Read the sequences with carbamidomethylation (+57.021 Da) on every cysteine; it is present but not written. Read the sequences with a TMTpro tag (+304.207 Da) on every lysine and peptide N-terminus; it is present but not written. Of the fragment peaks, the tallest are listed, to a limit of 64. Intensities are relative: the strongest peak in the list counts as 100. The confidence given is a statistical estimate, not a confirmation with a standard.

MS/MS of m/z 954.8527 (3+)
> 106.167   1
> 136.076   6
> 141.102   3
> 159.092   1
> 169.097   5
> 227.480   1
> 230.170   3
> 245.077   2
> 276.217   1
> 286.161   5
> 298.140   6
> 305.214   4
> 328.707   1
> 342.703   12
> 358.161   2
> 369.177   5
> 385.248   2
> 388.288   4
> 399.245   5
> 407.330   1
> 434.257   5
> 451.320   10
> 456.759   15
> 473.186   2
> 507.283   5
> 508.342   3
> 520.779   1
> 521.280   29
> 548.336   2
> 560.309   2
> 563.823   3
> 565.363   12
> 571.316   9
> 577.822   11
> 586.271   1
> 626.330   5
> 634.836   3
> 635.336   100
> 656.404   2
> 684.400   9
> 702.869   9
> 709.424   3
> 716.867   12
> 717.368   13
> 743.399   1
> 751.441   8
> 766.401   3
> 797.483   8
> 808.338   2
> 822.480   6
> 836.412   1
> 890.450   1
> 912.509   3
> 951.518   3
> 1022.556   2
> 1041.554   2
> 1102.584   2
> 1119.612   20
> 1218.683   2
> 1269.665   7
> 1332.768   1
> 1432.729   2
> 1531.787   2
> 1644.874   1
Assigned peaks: 136.076 imm(Y) | 141.102 internal PA-CO | 159.092 imm(W) | 169.097 internal PA | 245.077 internal DE | 286.161 b2²⁺ | 298.140 internal PAE | 305.214 cleaved tag | 342.703 b3²⁺ | 358.161 internal IDE | 369.177 internal PAEA | 399.245 b4²⁺ | 434.257 b1 | 451.320 y1 | 456.759 b5²⁺ | 473.186 internal DELD | 521.280 b6²⁺ | 548.336 y2-NH3 | 560.309 y7²⁺ | 565.363 y2 | 571.316 b2 | 577.822 b7²⁺ | 626.330 b8-H2O²⁺ | 635.336 b8²⁺ | 656.404 a3 | 684.400 b3 | 716.867 b9²⁺ | 717.368 b9²⁺ isotope | 751.441 y3 | 766.401 b10²⁺ | 797.483 b4 | 822.480 y4 | 912.509 b5 | 951.518 y5 | 1022.556 y6 | 1041.554 b6 | 1102.584 y7-NH3 | 1119.612 y7 | 1218.683 y8 | 1269.665 b8 | 1432.729 b9 | 1531.787 b10 | 1644.874 b11
Proposed peptide: EHLIDELDYVLVPAEAWNK
Conf.: firm
Mods: only the fixed ones
Elemental formula: C120[13C]14H206N26[15N]4O38
Calculated mass: 2861.5460 Da
Error: -3.4 ppm
Matched intensity: 88%
Cleavages seen: 18 of 18
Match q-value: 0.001
Protein: Ubiquitin carboxyl-terminal hydrolase 4 (Usp4, P35123)
Protein's organism: Mus musculus
Residues whose order the peaks leave open: none

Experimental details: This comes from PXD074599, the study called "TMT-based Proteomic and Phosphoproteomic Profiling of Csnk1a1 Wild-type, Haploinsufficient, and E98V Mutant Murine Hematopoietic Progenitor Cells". The sample analysed here came from Mus musculus. Experimental condition: material: hematopoietic progenitor cells; extract: total proteome; mixed genotypes: Csnk1a1 wild type, heterozygous floxed, haploinsufficient, E98V mutant; fraction: 28. The proteins were cleaved with trypsin. Instrument: Orbitrap Exploris 480, HCD.